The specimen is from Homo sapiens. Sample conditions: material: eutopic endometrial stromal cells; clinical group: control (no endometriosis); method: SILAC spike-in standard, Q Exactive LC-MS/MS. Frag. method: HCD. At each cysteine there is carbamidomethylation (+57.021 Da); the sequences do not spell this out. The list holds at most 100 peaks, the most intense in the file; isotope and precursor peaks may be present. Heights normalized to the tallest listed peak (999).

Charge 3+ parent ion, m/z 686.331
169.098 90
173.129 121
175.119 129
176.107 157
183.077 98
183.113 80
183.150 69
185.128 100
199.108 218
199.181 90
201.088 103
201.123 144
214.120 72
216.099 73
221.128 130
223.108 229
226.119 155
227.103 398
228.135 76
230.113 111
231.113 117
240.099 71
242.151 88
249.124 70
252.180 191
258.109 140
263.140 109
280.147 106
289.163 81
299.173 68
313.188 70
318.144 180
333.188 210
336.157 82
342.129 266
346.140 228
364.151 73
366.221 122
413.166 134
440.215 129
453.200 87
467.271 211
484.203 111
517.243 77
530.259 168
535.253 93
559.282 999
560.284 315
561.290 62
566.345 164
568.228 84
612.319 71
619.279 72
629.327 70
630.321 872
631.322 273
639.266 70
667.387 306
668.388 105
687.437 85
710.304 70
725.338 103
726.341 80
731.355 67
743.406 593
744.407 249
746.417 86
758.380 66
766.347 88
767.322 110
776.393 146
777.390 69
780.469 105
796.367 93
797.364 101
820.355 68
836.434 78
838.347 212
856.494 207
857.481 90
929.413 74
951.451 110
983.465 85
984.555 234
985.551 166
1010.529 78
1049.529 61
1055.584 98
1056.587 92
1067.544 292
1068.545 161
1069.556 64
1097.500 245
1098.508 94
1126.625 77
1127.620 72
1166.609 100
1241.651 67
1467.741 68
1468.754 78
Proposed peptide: [Acetyl]-ASYPEPEDAAGALLAPETGR [very high]
Calculated mass: 2055.9749 Da
Share of listed intensity explained: 48%
Bond coverage: 13 of 19
Measured neutral mass: 2055.971 Da
Order taken from the database: A1-S2, P4-E5, P6-E7, G11-A12, P16-E17, T18-G19
Explained peaks:
| m/z | ion |
|---|---|
| 175.119 | y1 |
| 333.188 | y3 |
| 559.282 | y5 |
| 280.147 | y5^2+ |
| 630.321 | y6 |
| 743.406 | y7 |
| 856.494 | y8 |
| 984.555 | y10 |
| 1055.584 | y11 |
| 1126.625 | y12 |
| 1241.651 | y13 |
| 1467.741 | y15 |
| 201.088 | b2 |
| 364.151 | b3 |
| 223.108 | y4-17^2+ |
| 612.319 | y6-18 |
| 183.077 | b2-18 |
| 346.140 | b3-18 |
| 336.157 | a3 |
| 242.151 | int(GAL) |
| 258.109 | int(DAA) |
| 313.188 | int(AGAL) |
| 342.129 | int(PED) |
| 413.166 | int(PEDA) |
| 453.200 | int(PEPE) |
| 484.203 | int(PEDAA) |
| 568.228 | int(PEPED) |
| 639.266 | int(PEPEDA) |
| 560.284 | y5 13C |
| 561.290 | y5 13C2 |
| 631.322 | y6 13C |
| 744.407 | y7 13C |
| 985.551 | y10 13C |
| 1056.587 | y11 13C |
| 1127.620 | y12 13C |
| 1468.754 | y15 13C |